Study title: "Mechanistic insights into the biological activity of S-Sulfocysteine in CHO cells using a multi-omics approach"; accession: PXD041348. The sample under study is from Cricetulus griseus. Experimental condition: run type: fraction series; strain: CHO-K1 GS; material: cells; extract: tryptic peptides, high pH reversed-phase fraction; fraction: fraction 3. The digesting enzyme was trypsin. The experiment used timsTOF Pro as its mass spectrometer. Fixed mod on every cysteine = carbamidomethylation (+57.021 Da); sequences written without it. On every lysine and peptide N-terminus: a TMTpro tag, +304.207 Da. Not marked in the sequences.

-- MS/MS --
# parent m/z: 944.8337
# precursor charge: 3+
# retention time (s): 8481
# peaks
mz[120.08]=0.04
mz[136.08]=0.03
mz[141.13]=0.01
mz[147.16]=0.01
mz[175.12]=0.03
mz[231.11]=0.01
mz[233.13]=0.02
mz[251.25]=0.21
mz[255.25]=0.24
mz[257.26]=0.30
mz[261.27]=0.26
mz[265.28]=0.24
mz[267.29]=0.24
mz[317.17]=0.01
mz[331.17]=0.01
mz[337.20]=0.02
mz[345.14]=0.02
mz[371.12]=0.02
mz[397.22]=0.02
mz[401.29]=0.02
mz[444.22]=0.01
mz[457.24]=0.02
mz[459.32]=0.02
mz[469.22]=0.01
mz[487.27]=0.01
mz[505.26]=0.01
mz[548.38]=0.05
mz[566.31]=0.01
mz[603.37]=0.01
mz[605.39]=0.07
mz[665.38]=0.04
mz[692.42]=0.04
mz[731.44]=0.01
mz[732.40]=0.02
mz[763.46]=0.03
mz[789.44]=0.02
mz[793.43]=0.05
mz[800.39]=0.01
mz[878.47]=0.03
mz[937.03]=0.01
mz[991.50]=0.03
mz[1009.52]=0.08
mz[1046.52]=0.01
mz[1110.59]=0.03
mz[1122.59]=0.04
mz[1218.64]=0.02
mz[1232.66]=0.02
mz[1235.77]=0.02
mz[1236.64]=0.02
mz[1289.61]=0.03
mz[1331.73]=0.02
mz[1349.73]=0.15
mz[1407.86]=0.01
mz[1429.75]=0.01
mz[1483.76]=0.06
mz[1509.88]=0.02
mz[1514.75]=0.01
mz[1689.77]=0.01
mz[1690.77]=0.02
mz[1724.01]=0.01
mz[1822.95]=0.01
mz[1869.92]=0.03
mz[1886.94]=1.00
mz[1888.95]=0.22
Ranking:
1. SSSVQTDINLPYLTMDASGPK (prob. 0.99)
Molecular formula: C111[13C]14H204N26[15N]4O41S
Theoretical neutral mass: 2831.4872 Da
Bonds covered: 13 of 20
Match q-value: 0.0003
Precursor neutral mass: 2831.479 Da
Peptide ends: one end was not made by the enzyme
Residues the ladder does not order: S1-S3, T6-D7, P11-L13, T14-M15, P20-K21
Matched peaks: 1349.73 = b10; 1009.52 = b7; 605.39 = y3; 1483.76 = y11; 793.43 = b5; 548.38 = y2; 665.38 = b4; 692.42 = y4; 1122.59 = b8; 878.47 = y6; 763.46 = y5; 136.08 = imm. Y; 991.50 = b7-H2O; 1110.59 = y8; 1331.73 = b10-H2O; 1218.64 = b9-H2O; 1236.64 = b9; 566.31 = b3; 1429.75 = b11-NH3